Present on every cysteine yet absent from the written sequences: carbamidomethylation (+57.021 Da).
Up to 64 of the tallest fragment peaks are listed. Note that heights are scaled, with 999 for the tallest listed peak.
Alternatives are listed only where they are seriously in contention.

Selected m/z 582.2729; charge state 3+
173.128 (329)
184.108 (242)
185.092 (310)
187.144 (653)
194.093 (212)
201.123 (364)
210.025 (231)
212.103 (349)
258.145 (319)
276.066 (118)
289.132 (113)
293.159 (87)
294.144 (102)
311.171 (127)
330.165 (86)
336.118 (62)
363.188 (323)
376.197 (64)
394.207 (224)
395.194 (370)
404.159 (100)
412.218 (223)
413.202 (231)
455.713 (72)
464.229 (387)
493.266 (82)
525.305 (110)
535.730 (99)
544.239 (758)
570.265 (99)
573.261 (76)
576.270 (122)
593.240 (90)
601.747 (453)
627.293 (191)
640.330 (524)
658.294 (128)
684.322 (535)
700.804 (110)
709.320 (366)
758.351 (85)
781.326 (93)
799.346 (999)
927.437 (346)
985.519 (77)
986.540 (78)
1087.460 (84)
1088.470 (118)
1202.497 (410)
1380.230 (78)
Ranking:
1. QTVTIDCKDGYTSEK, 0.99
Molecular formula: C72H117N19O29S
Error: -1.0 ppm
Explained intensity: 70%
Backbone bonds with an ion: 10 of 14
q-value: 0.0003
Protein: LOW QUALITY PROTEIN: complement factor H (LOC106560549, A0A1S3KL16)
Location: 313-327
Taxon: Salmo salar
Precursor neutral mass: 1743.797 Da
Residues the ladder does not order: Q1-T2, V3-T4, S13-K15
Labelled peaks: 799.346 [y7]; 544.239 [y9^2]; 684.322 [y6]; 640.330 [b6-18]; 601.747 [y10^2]; 1202.497 [y10]; 464.229 [y4]; 201.123 [int(TV)]; 212.103 [b2-18]; 927.437 [y8]; 173.128 [int(TV-28)]; 363.188 [y3]; 258.145 [y2-18]; 413.202 [b4-17]; 412.218 [b4-18]; 627.293 [y5]; 658.294 [y11^2]; 311.171 [b3-18]; 576.270 [parent-18^3]; 276.066 [int(DC)]; 289.132 [int(CK)]; 525.305 [b5-18]; 404.159 [int(DCK)]; 535.730 [y9-17^2]; 781.326 [y7-18]; 593.240 [y10-17^2]; 330.165 [int(TID)]; 758.351 [y13^2]; 1087.460 [y9]; 455.713 [y8-17^2]; 336.118 [int(DGY)]

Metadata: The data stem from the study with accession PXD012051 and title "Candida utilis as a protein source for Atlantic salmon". Sample species: Salmo salar. Digestion was done with trypsin. Measurements were performed with Q Exactive as the instrument.